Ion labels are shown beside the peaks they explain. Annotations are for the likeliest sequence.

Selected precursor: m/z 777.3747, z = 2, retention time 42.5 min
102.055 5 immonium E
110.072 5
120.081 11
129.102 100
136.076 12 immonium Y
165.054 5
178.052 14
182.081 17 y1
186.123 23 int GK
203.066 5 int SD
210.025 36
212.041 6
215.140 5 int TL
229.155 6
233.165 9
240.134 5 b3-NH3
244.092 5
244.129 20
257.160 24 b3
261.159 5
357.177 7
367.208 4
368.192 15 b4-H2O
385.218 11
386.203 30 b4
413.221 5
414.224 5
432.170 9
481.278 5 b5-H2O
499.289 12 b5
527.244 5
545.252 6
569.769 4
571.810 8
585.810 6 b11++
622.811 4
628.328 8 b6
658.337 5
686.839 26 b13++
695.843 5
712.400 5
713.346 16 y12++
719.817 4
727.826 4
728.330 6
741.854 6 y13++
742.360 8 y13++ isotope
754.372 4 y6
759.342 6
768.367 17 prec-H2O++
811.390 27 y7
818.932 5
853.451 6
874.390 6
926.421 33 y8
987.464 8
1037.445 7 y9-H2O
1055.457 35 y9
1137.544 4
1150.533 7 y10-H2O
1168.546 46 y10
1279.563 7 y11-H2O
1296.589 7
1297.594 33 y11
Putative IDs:
1. AGKQ(+0.98)LEDGRTLSDY (99%)
Monoisotopic mass: 1552.7369 Da | Matched intensity: 55% | Backbone bonds with an ion: 10 of 13 | Neutral mass: 1552.735 Da

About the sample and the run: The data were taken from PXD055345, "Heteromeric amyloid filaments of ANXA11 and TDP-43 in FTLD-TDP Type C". The specimen is from Homo sapiens. Experimental condition: material: prefrontal cortex, sarkosyl-insoluble filament extract; clinical group: FTLD-TDP type C; extract: sarkosyl-insoluble, chymotrypsin digest; fraction: 1. Protease for the digest: chymotrypsin. The instrument was Q Exactive Plus, and the fragmentation method was HCD.